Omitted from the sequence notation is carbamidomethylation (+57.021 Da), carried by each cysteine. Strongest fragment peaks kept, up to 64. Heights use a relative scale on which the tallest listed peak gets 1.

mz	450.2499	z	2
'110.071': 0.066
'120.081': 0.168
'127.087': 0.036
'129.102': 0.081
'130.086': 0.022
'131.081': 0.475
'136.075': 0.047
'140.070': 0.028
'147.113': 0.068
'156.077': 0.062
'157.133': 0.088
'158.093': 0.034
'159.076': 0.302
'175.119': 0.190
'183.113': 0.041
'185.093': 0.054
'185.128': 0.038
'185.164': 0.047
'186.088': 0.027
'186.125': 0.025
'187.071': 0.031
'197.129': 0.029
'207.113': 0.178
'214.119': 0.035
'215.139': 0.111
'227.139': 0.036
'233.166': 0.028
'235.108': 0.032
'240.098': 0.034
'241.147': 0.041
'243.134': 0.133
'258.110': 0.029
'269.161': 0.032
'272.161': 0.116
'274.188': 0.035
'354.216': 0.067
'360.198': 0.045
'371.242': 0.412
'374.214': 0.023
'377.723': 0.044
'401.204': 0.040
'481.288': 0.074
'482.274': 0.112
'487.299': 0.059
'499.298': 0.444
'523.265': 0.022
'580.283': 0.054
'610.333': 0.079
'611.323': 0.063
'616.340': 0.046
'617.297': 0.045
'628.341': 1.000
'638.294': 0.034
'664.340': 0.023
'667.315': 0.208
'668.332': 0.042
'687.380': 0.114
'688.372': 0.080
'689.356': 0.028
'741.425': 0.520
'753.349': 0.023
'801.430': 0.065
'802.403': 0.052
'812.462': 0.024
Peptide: SAIEQPVR
Chance of being right: 99%
Mods: none
Monoisotopic mass: 898.4872 Da
Backbone bonds with an ion: 7 of 7
Precursor neutral mass: 898.485 Da
Fragment assignments: 131.081 -> a2 | 157.133 -> internal AI-CO | 158.093 -> y1-NH3 | 159.076 -> b2 | 175.119 -> y1 | 185.128 -> internal AI | 197.129 -> internal PV | 215.139 -> internal IE-CO | 240.098 -> internal EQ-H2O | 243.134 -> internal IE | 258.110 -> internal EQ | 272.161 -> b3 | 274.188 -> y2 | 354.216 -> y3-NH3 | 371.242 -> y3 | 401.204 -> b4 | 481.288 -> y4-H2O | 482.274 -> y4-NH3 | 499.298 -> y4 | 610.333 -> y5-H2O | 628.341 -> y5 | 741.425 -> y6 | 812.462 -> y7
Probable co-eluting peptide: VNAELQAR (2+), giving 214.119 -> b2 | 374.214 -> y3 | 487.299 -> y4 | 616.340 -> y5 | 687.380 -> y6

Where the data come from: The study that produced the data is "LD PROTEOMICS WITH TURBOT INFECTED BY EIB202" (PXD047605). The analysed material came from Scophthalmus maximus. Recorded for this sample: material: liver lipid droplets; time: 48 hours post-injection; treatment: PBS injection (control). Protein digestion was performed with trypsin. Data were collected with HCD fragmentation on Q Exactive HF.